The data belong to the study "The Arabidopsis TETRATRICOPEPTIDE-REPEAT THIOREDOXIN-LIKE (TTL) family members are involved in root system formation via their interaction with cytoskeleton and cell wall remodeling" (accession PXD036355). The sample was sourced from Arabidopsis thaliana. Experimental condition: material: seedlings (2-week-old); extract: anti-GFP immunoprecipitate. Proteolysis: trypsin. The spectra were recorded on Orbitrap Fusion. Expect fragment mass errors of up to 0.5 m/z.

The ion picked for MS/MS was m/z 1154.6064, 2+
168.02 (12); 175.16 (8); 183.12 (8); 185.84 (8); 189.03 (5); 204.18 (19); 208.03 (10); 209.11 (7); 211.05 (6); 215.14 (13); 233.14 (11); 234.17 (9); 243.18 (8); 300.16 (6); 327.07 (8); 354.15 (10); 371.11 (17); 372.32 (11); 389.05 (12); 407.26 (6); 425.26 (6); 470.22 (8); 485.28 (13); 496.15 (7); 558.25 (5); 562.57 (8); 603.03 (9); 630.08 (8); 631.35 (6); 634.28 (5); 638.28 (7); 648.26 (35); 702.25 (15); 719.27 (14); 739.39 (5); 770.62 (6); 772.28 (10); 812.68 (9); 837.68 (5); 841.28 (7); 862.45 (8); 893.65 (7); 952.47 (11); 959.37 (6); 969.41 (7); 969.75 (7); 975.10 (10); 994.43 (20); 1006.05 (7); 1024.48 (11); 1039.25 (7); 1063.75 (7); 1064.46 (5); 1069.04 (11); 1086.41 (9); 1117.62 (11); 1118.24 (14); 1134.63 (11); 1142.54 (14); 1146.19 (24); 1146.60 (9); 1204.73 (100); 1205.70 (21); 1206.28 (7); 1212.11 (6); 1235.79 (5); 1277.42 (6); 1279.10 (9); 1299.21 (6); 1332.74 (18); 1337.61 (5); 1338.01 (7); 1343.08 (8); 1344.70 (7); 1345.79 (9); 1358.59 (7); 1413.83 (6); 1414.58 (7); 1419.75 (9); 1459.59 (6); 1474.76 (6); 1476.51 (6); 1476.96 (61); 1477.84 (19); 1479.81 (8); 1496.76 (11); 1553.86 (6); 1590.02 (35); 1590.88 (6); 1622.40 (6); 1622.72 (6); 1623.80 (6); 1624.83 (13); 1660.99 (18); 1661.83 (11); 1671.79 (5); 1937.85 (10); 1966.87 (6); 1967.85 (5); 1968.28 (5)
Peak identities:
175.16 → y1
215.14 → a2
243.18 → b2
354.15 → b3-NH3
371.11 → b3
407.26 → y3-H2O
425.26 → y3
485.28 → b4
603.03 → y11++
630.08 → b5-H2O
631.35 → b5-NH3
638.28 → y5
648.26 → b5
702.25 → b6-NH3
719.27 → b6
893.65 → y8
959.37 → b9-NH3
969.75 → y18++
994.43 → y9
1069.04 → y20++
1086.41 → b10-H2O
1204.73 → y11
1205.70 → y11 isotope
1332.74 → y12
1419.75 → y13
1476.96 → y14
1477.84 → y14 isotope
1590.02 → y15
1590.88 → y15 isotope
1660.99 → y16
1661.83 → y16 isotope
1937.85 → y18
Possible identities:
1. [Carbamidomethyl]-NAQNYAIGSKPLTAALNVYSR (fair)
Precursor neutral mass: 2307.198 Da